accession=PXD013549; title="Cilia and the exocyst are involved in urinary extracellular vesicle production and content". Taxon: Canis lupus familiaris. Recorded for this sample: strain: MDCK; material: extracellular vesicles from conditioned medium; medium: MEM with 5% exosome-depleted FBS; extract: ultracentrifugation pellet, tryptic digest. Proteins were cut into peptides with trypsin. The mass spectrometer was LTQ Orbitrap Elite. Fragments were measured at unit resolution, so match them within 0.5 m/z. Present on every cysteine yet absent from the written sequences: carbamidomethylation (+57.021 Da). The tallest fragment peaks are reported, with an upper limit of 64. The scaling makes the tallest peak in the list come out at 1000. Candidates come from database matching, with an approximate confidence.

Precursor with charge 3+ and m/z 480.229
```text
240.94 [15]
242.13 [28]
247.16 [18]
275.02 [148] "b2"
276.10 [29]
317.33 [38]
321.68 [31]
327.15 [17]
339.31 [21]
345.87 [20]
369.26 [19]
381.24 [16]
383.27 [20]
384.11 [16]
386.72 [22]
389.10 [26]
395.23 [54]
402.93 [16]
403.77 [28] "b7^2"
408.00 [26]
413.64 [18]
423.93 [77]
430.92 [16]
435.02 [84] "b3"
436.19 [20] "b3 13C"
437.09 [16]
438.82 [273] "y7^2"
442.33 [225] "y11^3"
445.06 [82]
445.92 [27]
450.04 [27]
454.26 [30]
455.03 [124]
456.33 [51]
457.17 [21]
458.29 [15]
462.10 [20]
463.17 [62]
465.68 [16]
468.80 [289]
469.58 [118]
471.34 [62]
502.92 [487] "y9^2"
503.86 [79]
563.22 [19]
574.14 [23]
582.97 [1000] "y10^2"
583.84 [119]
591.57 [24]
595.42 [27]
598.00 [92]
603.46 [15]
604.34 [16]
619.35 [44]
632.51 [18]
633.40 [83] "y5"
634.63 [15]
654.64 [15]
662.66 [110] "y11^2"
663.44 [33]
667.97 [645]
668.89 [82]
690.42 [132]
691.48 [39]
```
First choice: NCCGASRPFTIR
Reliability: 0.99
Modifications: only the fixed ones | Molecular formula: C58H95N21O18S2 | Cleavages seen: 5 of 11 | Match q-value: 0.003 | Measured neutral mass: 1437.665 Da | Residues the ladder does not order: G4-A5, S6-R7, P8-R12